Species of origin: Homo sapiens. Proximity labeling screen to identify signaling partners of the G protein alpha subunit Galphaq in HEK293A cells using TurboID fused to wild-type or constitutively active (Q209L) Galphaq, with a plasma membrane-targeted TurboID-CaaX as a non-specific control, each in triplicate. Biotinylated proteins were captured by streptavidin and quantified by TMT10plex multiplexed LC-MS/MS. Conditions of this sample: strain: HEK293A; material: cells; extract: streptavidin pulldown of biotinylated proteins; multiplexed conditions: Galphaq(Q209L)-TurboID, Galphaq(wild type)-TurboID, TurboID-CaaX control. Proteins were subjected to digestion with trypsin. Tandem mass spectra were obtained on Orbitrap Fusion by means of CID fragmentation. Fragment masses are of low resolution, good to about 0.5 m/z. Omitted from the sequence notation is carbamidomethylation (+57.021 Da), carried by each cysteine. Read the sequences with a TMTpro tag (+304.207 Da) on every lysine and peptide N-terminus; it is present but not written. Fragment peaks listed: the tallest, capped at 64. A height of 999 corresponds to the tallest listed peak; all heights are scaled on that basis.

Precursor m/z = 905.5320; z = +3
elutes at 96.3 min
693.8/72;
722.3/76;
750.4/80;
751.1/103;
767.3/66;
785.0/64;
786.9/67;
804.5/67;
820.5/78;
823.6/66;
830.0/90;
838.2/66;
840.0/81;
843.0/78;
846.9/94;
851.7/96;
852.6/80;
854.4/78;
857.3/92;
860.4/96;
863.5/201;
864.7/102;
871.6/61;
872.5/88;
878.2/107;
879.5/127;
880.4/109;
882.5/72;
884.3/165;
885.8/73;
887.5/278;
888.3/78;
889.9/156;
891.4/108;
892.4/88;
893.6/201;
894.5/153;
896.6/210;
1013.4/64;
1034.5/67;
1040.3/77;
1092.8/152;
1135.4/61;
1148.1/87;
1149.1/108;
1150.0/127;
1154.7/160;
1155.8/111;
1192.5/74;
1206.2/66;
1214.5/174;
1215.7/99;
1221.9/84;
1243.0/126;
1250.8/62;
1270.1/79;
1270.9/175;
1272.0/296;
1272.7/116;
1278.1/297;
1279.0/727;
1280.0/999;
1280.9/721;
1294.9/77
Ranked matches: {"KRPIILIGPQNCGQNELR": "90%"}
Modified residues: only the fixed ones
Formula: C106[13C]14H206N32[15N]4O32S
Precursor mass error: +2.6 ppm
Species: Homo sapiens
Interpreted peaks:
893.6,b2
1092.8,b14^2
1150.0,b15^2
1214.5,b16^2
1270.9,b17^2
1272.7,y11